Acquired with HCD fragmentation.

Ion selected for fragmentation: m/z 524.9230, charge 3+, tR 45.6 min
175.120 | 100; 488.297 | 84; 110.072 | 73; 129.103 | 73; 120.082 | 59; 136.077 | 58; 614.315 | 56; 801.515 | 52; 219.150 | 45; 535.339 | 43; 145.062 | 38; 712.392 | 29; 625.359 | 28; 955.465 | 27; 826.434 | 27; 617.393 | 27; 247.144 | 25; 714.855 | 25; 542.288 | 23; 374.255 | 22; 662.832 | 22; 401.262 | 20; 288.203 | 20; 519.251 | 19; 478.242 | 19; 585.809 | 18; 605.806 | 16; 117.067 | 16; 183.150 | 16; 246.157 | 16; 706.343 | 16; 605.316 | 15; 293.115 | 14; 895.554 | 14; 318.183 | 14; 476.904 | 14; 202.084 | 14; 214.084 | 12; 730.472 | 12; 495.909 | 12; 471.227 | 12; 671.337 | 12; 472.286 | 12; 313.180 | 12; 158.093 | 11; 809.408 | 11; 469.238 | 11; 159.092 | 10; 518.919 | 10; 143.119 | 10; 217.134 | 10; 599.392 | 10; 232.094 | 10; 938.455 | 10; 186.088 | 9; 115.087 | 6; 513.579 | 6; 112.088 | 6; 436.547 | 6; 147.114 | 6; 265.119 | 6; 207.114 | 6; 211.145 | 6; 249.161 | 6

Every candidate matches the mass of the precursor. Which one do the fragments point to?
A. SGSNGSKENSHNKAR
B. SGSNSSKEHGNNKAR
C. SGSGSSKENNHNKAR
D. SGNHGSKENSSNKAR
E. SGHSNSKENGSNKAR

Select A (SGSNGSKENSHNKAR).

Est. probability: 99%
Marked peaks:
110.072,immonium H
112.088,immonium R-NH3
117.067,a(2)
145.062,b(2)
158.093,y(1)-NH3
175.120,y(1)
202.084,internal SN
214.084,b(3)-H2O
232.094,b(3)
246.157,y(2)
313.180,y(5)^2+
374.255,y(3)
469.238,y(8)-H2O^2+
476.904,y(13)^3+
478.242,y(8)^2+
488.297,y(4)
495.909,y(14)^3+
518.919,prec-H2O^3+
519.251,prec-NH3^3+
542.288,y(9)^2+
585.809,y(10)^2+
605.316,y(11)-H2O^2+
605.806,y(11)-NH3^2+
614.315,y(11)^2+
625.359,y(5)
662.832,y(12)-NH3^2+
671.337,y(12)^2+
706.343,y(13)-NH3^2+
712.392,y(6)
714.855,y(13)^2+
809.408,y(7)-NH3
826.434,y(7)
938.455,y(8)-NH3
955.465,y(8)